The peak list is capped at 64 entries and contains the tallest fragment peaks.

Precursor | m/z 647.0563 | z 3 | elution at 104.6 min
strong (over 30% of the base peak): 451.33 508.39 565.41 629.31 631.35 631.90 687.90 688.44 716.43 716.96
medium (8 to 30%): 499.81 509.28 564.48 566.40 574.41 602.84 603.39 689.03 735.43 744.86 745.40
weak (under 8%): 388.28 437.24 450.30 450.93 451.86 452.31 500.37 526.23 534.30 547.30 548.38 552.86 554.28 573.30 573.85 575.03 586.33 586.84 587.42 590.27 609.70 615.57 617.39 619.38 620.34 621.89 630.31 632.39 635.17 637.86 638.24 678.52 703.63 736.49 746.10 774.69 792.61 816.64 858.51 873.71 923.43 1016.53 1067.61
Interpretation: (+304.21)-IDAVLTVMGGLGGK(+304.21) [almost certain, 99%]
Molecular formula: C74[13C]14H153N17[15N]4O24S
Calculated mass: 1938.1469 Da
Intensity explained: 63%
Bonds covered: 7 of 13
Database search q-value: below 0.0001
Species: Streptomyces formicae
Precursor neutral mass: 1938.147 Da
Stretches of unproven order: I1-L5, T6-M8
Assigned peaks: 451.33 (y1) | 508.39 (y2) | 565.41 (y3) | 678.52 (y4) | 735.43 (y5) | 792.61 (y6) | 816.64 (b5) | 574.41 (b8++) | 602.84 (b9++) | 631.35 (b10++) | 687.90 (b11++) | 716.43 (b12++) | 745.40 (b13++) | 548.38 (y3-NH3) | 499.81 (b7-H2O++) | 509.28 (y2 M+1) | 566.40 (y3 M+1) | 736.49 (y5 M+1)

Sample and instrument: The analysed material came from Streptomyces formicae. Conditions of this sample: material: whole-cell biomass; medium: SFM agar; time: 5 days growth. The proteins had been digested by trypsin. Spectra were recorded on Orbitrap Eclipse using CID fragmentation. Fragments were measured at unit resolution, so match them within 0.5 m/z.